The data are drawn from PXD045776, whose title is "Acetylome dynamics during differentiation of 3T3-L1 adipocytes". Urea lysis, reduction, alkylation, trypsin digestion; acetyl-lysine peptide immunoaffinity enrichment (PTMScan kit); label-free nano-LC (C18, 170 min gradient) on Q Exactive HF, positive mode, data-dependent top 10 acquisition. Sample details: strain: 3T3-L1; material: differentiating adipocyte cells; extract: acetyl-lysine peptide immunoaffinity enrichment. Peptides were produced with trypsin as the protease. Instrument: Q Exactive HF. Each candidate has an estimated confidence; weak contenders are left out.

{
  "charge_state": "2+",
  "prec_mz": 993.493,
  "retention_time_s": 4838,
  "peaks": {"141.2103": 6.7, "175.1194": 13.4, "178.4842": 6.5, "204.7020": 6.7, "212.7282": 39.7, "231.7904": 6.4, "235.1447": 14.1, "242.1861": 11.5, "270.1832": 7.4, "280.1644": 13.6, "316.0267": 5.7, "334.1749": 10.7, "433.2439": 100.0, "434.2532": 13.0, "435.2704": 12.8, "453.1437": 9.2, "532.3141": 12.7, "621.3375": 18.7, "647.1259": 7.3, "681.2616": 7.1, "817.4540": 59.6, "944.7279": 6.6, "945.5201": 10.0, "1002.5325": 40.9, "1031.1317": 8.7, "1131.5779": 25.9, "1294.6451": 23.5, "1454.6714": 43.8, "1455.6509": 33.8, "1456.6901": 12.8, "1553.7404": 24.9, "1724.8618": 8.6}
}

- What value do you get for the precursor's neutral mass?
  1984.971 Da, where the mass equals 2 times (m/z − 1.00728).

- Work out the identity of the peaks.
  175.1194 y1; 435.2704 y3; 621.3375 y5; 817.4540 y7; 945.5201 y8; 1002.5325 y9; 1131.5779 y10; 1294.6451 y11; 1454.6714 y12; 1553.7404 y13; 433.2439 b3; 532.3141 b4; 235.1447 a2; 242.1861 internal-K[+42.0106]V-28; 270.1832 internal-K[+42.0106]V; 334.1749 internal-YK[+42.0106]; 453.1437 internal-C[+57.0215]YE

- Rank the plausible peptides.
  VYK[+42.0106]VC[+57.0215]YEGQPVGEFIR
Reliability: very strong, 98%
Competing matches: n/a

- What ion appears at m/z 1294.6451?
  What appears at m/z 1294.6451 is y11, namely the last 11 residues (YEGQPVGEFIR), charge 1+.